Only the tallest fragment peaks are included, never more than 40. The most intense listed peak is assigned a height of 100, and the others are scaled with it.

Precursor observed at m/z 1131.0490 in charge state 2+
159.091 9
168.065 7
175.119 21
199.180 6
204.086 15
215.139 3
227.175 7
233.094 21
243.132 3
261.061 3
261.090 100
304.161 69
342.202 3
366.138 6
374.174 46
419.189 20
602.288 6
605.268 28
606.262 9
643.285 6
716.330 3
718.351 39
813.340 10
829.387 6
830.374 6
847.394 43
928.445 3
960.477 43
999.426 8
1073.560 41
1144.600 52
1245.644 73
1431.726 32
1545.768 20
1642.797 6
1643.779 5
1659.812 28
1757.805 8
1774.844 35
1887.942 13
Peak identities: 175.12 (y(1) +R), 304.16 (y(2) +E), 419.19 (y(3) +D), 605.27 (y(4) +W), 718.35 (y(5) +L), 847.39 (y(6) +E), 960.48 (y(7) +L), 1073.56 (y(8) +L), 1144.60 (y(9) +A), 1245.64 (y(10) +T), 1431.73 (y(11) +W), 1545.77 (y(12) +N), 1659.81 (y(13) +N), 1774.84 (y(14) +D), 261.09 (b(2) +ME), 374.17 (b(3) +I), 602.29 (b(5) +LD), 716.33 (b(6) +N), 830.37 (b(7) +N), 829.39 (y(6)-H2O), 1642.80 (y(13)-NH3), 1757.81 (y(14)-NH3), 813.34 (b(7)-NH3), 999.43 (b(8)-NH3), 233.09 (a(2)), 199.18 (int. IL-CO), 215.14 (int. EI-CO), 227.18 (int. IL), 243.13 (int. EI), 342.20 (int. ILD), 159.09 (imm W)
Plausible peptides:
1) MEILDNNWTALLELWDER | confident
Calculated monoisotopic mass: 2260.0834 Da; Share of listed intensity explained: 92%; Bond coverage: 16 of 17; Protein: Spectrin alpha chain, erythrocytic 1 (SPTA1, P02549); Protein positions: 451-468; Residues the ladder does not order: M1-E2

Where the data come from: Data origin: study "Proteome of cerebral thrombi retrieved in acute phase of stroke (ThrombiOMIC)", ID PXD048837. Source species: Homo sapiens. Sample details: material: cerebral thrombus; clinical group: acute ischemic stroke with large vessel occlusion; treatment: mechanical thrombectomy; extract: gel portion 130-40 kDa, in-gel tryptic digest. Proteolysis was carried out with trypsin. Instrument: Q Exactive (fragmentation by HCD).